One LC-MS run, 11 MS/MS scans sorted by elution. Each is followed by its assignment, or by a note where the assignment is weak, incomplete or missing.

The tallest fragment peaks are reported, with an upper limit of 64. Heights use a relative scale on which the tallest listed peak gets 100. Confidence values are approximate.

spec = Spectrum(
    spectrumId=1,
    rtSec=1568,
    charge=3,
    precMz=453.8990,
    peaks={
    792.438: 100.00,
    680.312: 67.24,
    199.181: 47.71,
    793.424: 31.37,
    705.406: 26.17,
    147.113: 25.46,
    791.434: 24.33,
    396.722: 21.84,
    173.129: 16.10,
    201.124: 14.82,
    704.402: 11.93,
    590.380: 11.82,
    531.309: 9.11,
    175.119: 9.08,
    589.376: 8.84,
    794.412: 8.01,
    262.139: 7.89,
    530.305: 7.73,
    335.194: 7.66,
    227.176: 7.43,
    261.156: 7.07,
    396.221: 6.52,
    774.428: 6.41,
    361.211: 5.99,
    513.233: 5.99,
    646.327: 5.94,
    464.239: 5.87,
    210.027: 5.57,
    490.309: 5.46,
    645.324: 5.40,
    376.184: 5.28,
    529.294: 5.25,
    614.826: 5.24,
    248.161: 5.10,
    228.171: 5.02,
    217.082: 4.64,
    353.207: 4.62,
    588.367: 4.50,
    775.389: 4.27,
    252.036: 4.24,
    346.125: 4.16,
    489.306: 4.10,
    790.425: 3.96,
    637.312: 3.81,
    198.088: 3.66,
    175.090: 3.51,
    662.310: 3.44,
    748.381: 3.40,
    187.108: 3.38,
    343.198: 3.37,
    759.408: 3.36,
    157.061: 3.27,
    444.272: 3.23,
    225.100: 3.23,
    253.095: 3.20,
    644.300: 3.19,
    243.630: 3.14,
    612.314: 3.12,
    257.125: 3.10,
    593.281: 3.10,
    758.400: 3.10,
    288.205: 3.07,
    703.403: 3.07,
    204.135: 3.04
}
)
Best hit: unassigned
Measured neutral mass: 1358.675 Da

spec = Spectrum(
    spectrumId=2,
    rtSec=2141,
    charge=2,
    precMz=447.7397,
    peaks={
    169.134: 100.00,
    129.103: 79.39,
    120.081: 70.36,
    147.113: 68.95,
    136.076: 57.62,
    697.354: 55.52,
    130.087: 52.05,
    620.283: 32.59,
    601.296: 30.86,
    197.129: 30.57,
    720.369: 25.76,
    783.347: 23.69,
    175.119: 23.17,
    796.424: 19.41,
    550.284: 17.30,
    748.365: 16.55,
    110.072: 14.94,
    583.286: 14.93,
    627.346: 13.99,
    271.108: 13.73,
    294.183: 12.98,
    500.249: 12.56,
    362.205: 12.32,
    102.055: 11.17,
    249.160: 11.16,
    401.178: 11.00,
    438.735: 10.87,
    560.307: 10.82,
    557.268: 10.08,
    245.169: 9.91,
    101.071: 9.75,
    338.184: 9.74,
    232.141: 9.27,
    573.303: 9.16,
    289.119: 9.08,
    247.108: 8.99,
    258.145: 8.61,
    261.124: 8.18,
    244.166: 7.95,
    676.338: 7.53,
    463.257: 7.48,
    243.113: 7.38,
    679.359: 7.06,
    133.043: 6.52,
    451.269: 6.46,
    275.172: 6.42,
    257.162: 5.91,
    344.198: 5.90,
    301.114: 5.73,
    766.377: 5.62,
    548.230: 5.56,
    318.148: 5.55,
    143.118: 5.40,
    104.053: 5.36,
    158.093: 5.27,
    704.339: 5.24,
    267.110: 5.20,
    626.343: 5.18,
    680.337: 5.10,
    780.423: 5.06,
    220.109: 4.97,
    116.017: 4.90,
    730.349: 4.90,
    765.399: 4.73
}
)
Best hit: PVFSTSQK isolated at M+1, 0.90
Measured neutral mass: 893.465 Da (M+1 peak); Stretches of unproven order: none
Ions assigned: {"y1": 147.113, "y2": 275.172, "y3": 362.205, "y4": 463.257, "y5": 550.284, "y6": 697.354, "y7": 796.424, "b2": 197.129, "b3": 344.198, "y1-18": 129.103, "y1-17": 130.087, "y2-18": 257.162, "y2-17": 258.145, "b6-18": 601.296, "b7-17": 730.349, "a2": 169.134, "Imm-Q": 101.071, "Imm-F": 120.081}

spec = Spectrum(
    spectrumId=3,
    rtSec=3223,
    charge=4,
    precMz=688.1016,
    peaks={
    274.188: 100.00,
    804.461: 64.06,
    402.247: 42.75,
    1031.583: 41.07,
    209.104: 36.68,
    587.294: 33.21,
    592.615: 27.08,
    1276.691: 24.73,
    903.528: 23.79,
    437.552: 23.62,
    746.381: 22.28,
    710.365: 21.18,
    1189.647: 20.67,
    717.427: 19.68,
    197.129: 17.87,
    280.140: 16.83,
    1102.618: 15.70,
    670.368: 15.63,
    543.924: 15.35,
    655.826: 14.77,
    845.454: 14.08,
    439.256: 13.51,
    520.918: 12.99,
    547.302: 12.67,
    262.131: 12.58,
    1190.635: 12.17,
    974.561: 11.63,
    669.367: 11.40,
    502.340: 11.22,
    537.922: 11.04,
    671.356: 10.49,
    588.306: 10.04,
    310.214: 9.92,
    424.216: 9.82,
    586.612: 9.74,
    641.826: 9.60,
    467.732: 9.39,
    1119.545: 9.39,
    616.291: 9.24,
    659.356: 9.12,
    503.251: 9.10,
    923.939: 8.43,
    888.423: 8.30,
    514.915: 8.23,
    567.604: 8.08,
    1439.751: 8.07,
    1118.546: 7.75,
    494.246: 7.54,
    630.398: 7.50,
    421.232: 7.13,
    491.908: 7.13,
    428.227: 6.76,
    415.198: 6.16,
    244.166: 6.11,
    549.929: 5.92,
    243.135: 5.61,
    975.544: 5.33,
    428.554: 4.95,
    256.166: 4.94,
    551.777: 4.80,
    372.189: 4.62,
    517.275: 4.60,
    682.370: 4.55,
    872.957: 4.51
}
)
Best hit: HAAPVAYHSAPAHYSSAGAVSSQTILR, 0.99
Error: +1.5 ppm; Measured neutral mass: 2748.377 Da; Cleavage: one end was not made by the enzyme; Stretches of unproven order: H1-A2, P4-A6, T24-R27
Ions assigned: {"y4": 502.340, "y5": 630.398, "y6": 717.427, "y7": 804.461, "y8": 903.528, "y9": 974.561, "y10": 1031.583, "y11": 1102.618, "y12": 1189.647, "y13": 1276.691, "y14": 1439.751, "y17^2": 872.957, "b2": 209.104, "b3": 280.140, "b6": 547.302, "b7": 710.365, "b8^2": 424.216, "b9^2": 467.732, "b10^2": 503.251, "b11^2": 551.777, "b12^2": 587.294, "b13^2": 655.826, "b13^3": 437.552, "b14^3": 491.908, "b15^3": 520.918, "b16^3": 549.929, "b18^2": 888.423, "b18^3": 592.615, "b19^2": 923.939, "b19^3": 616.291, "b3-18": 262.131, "b10-18^2": 494.246, "a7": 682.370, "int. PV": 197.129}

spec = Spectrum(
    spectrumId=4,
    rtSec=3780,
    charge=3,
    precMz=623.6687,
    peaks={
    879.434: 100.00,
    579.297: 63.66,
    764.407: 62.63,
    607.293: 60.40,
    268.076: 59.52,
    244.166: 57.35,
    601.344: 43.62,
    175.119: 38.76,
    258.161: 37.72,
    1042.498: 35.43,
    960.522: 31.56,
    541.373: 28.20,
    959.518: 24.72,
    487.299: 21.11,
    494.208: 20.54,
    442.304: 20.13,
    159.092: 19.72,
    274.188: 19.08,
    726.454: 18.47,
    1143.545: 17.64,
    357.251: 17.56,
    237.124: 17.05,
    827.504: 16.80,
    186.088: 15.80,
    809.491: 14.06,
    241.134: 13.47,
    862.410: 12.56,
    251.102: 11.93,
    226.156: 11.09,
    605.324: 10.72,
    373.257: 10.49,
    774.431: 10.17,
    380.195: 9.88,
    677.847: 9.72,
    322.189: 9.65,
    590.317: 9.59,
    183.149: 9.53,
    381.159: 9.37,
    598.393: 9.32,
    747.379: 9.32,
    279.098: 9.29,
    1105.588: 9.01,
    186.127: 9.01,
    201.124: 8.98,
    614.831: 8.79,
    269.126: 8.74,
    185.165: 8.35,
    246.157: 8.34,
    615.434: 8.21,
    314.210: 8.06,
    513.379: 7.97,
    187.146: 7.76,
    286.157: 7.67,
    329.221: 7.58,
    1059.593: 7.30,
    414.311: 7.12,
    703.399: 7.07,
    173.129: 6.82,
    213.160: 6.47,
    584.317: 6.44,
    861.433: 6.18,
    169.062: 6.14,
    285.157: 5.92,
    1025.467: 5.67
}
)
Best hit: KTVIVGQTYDYNNVVR, 0.99
Error: +2.7 ppm; Measured neutral mass: 1867.984 Da; Cleavage: one end was not made by the enzyme; Stretches of unproven order: K1-V3
Ions assigned: {"y1": 175.119, "y2": 274.188, "y3": 373.257, "y4": 487.299, "y5": 601.344, "y6": 764.407, "y7": 879.434, "y8": 1042.498, "y9": 1143.545, "b3": 329.221, "b4": 442.304, "b5": 541.373, "b6": 598.393, "b7": 726.454, "b8": 827.504, "b10": 1105.588, "y5-17": 584.317, "y6-17": 747.379, "y7-17": 862.410, "y8-17": 1025.467, "b8-18": 809.491, "a4": 414.311, "a5": 513.379, "int. TV-28": 173.129, "int. VI-28": 185.165, "int. GQ": 186.088, "int. TV": 201.124, "int. VI": 213.160, "int. YD-28": 251.102, "int. YD": 279.098, "int. VGQ": 285.157, "int. TVI": 314.210}

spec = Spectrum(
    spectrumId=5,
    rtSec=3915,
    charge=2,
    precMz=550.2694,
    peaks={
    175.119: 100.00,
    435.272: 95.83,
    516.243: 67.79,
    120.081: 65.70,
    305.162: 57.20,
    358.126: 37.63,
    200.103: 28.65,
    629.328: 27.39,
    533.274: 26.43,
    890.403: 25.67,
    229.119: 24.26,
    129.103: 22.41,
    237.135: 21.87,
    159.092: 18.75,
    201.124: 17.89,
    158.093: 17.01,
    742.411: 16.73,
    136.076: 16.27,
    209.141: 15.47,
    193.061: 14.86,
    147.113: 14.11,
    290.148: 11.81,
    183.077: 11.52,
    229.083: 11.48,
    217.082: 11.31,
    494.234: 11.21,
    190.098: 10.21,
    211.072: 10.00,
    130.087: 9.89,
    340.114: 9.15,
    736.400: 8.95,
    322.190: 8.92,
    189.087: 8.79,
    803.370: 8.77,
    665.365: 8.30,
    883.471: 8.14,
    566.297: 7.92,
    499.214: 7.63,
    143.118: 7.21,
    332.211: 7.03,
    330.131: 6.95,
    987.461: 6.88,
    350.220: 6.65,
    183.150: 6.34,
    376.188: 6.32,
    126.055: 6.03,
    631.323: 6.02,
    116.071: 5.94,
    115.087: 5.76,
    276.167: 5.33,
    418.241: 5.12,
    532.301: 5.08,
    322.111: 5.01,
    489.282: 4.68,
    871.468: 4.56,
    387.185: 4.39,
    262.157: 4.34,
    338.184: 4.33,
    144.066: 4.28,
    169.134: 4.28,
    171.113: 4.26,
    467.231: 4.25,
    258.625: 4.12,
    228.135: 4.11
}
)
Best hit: [Acetyl]-EGELLPEDR, 0.85
Error: +4.5 ppm; Measured neutral mass: 1098.524 Da; Stretches of unproven order: E1-G2, P6-E7
Ions assigned: {"y1": 175.119, "y2": 290.148, "y4": 516.243, "y4^2": 258.625, "y5": 629.328, "y6": 742.411, "b2": 229.083, "b3": 358.126, "y1-17": 158.093, "y4-17": 499.214, "b2-18": 211.072, "b3-18": 340.114, "a1": 144.066, "a3": 330.131}

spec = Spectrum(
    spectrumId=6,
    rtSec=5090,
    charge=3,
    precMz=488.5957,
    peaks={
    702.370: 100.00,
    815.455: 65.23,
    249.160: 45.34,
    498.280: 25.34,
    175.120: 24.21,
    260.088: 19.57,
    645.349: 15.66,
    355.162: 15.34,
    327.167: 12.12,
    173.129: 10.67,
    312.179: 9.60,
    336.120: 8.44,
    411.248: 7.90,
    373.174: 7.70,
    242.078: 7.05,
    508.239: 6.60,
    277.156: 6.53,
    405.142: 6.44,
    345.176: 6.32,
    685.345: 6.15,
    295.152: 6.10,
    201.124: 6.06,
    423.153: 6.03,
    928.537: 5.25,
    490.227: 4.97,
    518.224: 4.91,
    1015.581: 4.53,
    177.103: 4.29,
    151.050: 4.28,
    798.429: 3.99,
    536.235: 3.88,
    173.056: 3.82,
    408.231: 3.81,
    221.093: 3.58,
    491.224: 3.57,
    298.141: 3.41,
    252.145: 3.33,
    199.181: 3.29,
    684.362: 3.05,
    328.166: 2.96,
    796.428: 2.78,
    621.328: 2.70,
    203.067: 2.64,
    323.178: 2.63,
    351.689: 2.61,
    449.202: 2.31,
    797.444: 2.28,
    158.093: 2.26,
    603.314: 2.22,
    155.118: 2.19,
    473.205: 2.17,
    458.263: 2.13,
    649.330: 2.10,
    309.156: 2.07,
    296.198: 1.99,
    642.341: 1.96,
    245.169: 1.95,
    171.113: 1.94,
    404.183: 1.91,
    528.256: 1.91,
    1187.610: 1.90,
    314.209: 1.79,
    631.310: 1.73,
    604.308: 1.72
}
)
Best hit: LYGDSIIGFSVHR, 0.75
Measured neutral mass: 1462.765 Da
Ions assigned: {"y1": 175.120, "y2": 312.179, "y3": 411.248, "y4": 498.280, "y5": 645.349, "y5^2": 323.178, "y6": 702.370, "y6^2": 351.689, "y7": 815.455, "y7^2": 408.231, "y8": 928.537, "y9": 1015.581, "y11": 1187.610, "b2": 277.156, "b4": 449.202, "b5": 536.235, "y1-17": 158.093, "y2-17": 295.152, "y6-18": 684.362, "y6-17": 685.345, "y7-18": 797.444, "y7-17": 798.429, "b5-18": 518.224, "b6-18": 631.310, "a2": 249.160, "a5": 508.239, "int. IG": 171.113, "int. GD": 173.056, "int. SI-28": 173.129, "int. SI": 201.124, "int. DS": 203.067, "int. YG": 221.093, "int. GDS-18": 242.078, "int. GDS": 260.088, "int. SII-18": 296.198, "int. SII": 314.209, "int. YGD": 336.120, "int. GDSI": 373.174, "int. YGDS": 423.153}

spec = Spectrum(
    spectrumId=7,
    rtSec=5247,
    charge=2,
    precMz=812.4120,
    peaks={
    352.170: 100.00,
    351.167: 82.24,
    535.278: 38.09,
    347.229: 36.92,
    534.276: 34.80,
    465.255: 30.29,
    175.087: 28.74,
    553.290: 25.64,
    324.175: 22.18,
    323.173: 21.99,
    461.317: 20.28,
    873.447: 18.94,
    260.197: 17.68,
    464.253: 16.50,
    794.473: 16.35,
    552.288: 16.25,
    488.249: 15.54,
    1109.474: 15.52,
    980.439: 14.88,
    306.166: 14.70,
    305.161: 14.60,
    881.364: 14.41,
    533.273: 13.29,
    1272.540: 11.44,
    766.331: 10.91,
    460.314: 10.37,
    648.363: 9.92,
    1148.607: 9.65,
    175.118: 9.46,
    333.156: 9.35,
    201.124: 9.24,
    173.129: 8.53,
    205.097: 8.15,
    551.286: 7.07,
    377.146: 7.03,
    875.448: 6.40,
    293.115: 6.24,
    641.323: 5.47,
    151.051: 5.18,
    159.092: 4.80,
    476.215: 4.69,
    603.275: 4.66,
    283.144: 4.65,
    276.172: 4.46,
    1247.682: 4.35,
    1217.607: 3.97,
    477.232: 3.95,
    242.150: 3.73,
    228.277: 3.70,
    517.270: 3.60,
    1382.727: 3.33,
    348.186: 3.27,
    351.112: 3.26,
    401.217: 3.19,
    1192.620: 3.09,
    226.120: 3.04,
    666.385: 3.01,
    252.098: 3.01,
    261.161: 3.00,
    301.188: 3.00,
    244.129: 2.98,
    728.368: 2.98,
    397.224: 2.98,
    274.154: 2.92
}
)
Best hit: SSW[Oxidation]VFKPLWESNK, 0.40
Measured neutral mass: 1622.809 Da
Ions assigned: {"y3": 348.186, "y4": 477.232, "y7": 873.447, "y9": 1148.607, "y10": 1247.682, "b3": 377.146, "b4": 476.215, "y2-17": 244.129, "Imm-W": 159.092}

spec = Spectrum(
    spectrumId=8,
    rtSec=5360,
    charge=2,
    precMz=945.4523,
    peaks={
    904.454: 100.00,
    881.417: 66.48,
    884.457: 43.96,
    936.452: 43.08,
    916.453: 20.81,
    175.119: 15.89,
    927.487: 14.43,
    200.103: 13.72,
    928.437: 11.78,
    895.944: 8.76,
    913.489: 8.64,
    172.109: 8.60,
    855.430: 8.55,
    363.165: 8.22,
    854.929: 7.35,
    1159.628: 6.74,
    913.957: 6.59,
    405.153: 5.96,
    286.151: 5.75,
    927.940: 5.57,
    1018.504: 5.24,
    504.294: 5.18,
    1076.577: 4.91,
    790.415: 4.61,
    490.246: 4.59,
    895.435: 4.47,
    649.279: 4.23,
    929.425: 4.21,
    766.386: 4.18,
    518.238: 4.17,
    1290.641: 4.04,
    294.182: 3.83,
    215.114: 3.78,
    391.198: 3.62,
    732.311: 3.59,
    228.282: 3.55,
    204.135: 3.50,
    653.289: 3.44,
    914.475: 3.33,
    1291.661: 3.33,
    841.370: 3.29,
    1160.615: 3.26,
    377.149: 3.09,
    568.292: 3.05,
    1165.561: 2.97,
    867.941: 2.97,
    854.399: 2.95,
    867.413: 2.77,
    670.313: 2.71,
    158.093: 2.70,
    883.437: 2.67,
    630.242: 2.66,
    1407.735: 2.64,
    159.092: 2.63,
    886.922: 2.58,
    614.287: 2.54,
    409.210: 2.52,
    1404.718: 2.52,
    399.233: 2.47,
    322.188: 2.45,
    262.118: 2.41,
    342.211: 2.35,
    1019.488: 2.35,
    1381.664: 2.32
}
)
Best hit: [Carbamidomethyl]-AAYFNTFGGNPMASTVGK, 0.90
Error: +6.5 ppm; Measured neutral mass: 1888.890 Da; Stretches of unproven order: F4-T6, P11-V16, G17-K18
Ions assigned: {"y2": 204.135, "y8": 790.415, "y9": 904.454, "y11": 1018.504, "y12": 1165.561, "y17^2": 881.417, "b2": 200.103, "b3": 363.165, "b8": 929.425, "b7-18": 854.399, "a2": 172.109, "precursor-18^2": 936.452, "int. FN": 262.118}

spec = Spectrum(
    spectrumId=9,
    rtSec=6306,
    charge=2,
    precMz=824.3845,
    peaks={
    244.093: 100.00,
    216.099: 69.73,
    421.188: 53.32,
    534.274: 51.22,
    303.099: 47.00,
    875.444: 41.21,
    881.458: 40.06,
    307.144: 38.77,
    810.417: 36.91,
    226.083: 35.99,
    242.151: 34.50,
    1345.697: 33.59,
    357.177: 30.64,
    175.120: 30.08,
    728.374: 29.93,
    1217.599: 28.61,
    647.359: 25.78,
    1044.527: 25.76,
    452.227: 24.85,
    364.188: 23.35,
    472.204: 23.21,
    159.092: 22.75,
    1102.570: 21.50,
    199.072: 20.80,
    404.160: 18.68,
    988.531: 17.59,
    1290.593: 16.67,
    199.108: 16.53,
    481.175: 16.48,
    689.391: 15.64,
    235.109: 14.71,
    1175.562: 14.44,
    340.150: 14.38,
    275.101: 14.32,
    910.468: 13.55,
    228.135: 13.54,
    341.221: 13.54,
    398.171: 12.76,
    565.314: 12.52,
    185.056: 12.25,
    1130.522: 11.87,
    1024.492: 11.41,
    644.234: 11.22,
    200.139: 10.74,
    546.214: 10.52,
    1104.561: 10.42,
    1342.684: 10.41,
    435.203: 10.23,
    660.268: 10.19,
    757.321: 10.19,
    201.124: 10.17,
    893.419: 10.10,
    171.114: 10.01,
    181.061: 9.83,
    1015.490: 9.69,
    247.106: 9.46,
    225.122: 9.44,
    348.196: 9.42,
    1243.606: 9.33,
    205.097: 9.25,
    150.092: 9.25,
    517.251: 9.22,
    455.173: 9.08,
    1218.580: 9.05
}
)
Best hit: NELDMYAYILNC[Carbamidomethyl]K isolated at M+1, 0.99
Measured neutral mass: 1646.754 Da (M+1 peak); Stretches of unproven order: N1-E2, C12-K13
Ions assigned: {"y2": 307.144, "y3": 421.188, "y4": 534.274, "y5": 647.359, "y6": 810.417, "y7": 881.458, "y8": 1044.527, "y9": 1175.562, "y10": 1290.593, "b2": 244.093, "b3": 357.177, "b4": 472.204, "y3-17": 404.160, "y4-17": 517.251, "b2-18": 226.083, "b3-17": 340.150, "b4-17": 455.173, "a2": 216.099, "int. LN-28": 200.139, "int. LN": 228.135, "int. YA": 235.109, "int. ILN": 341.221, "int. YAY": 398.171, "int. DMYA": 481.175}

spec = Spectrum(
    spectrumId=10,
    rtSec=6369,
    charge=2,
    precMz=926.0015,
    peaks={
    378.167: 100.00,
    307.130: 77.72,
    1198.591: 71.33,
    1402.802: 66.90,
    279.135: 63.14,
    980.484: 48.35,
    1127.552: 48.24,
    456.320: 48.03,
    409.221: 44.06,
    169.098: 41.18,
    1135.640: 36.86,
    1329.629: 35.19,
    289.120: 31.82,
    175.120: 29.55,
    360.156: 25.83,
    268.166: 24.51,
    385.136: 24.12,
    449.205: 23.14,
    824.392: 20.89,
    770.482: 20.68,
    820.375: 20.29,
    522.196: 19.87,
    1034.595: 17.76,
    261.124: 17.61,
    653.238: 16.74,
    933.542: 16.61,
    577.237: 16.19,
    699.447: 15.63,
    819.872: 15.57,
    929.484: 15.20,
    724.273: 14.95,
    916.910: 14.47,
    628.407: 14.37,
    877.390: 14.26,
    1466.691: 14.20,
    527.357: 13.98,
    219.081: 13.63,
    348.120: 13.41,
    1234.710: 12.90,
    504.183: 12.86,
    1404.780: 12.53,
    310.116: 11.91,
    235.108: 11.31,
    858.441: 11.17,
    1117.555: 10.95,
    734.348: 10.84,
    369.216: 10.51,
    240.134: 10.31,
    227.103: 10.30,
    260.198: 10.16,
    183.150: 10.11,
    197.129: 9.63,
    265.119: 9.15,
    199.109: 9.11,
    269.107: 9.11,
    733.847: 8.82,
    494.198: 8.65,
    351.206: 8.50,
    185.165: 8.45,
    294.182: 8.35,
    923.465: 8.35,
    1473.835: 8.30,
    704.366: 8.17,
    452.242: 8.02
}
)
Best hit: [Acetyl]-TYAAPAVTTYAATAPVLK, 0.85
Error: +3.2 ppm; Measured neutral mass: 1849.988 Da; Stretches of unproven order: T1-Y2, P5-A6, P15-V16, L17-K18
Ions assigned: {"y2": 260.198, "y4": 456.320, "y5": 527.357, "y6": 628.407, "y7": 699.447, "y8": 770.482, "y9": 933.542, "y10": 1034.595, "y11": 1135.640, "y12": 1234.710, "y14": 1402.802, "y15": 1473.835, "b2": 307.130, "b3": 378.167, "b4": 449.205, "b2-18": 289.120, "b3-18": 360.156, "a2": 279.135, "int. AP": 169.098, "int. PV": 197.129, "int. YA": 235.108, "int. AAP": 240.134, "int. TY": 265.119, "int. PAV": 268.166, "int. PAVT": 369.216}

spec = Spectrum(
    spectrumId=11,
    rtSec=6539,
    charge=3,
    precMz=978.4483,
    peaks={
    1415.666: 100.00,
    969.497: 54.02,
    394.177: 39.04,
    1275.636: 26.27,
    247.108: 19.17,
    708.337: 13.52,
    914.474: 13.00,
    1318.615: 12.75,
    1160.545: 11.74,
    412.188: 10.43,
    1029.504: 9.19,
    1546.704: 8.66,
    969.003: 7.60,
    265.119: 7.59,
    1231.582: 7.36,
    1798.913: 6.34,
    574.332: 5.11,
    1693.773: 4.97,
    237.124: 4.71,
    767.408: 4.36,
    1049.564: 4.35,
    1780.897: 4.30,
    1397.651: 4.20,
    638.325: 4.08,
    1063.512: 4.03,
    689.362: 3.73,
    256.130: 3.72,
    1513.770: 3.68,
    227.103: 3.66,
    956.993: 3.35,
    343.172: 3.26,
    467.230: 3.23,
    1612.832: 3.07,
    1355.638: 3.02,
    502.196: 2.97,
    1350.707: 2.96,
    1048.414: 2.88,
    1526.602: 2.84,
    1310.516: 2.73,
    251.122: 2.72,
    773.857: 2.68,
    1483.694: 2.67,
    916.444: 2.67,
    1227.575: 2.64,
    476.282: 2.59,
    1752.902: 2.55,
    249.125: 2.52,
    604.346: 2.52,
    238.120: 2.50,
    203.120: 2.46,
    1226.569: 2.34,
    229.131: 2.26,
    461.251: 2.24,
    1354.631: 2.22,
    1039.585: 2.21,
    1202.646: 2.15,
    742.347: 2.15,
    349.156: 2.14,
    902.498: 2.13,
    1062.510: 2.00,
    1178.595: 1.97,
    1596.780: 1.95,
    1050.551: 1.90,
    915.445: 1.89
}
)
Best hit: FNHC[Carbamidomethyl]TSATEFDFSIPEFNVDIGQTR isolated at M+1, 0.90
Measured neutral mass: 2932.323 Da (M+1 peak); Stretches of unproven order: F1-E9, F10-D11, F12-I14, E16-V19, G22-R25
Ions assigned: {"y4": 461.251, "y5": 574.332, "y6": 689.362, "y10": 1178.595, "y11": 1275.636, "y11^2": 638.325, "b9": 1048.414, "b11": 1310.516, "b13-18": 1526.602}

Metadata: In terms of species, the sample is from Bombyx mori. Cryo-milled whole animals lysed in LDS/DTT, short NuPAGE gel run, in-gel trypsin digestion, C18 StageTips; 50 cm C18 nanoLC, Orbitrap Exploris 480, positive mode, top-20 DDA; MaxQuant LFQ. Experimental condition: material: whole animal; time: pupa, day 3 post-pupation; stage: pupa. Peptides were produced with trypsin as the protease. Spectra from Orbitrap Exploris 480, fragmentation method HCD.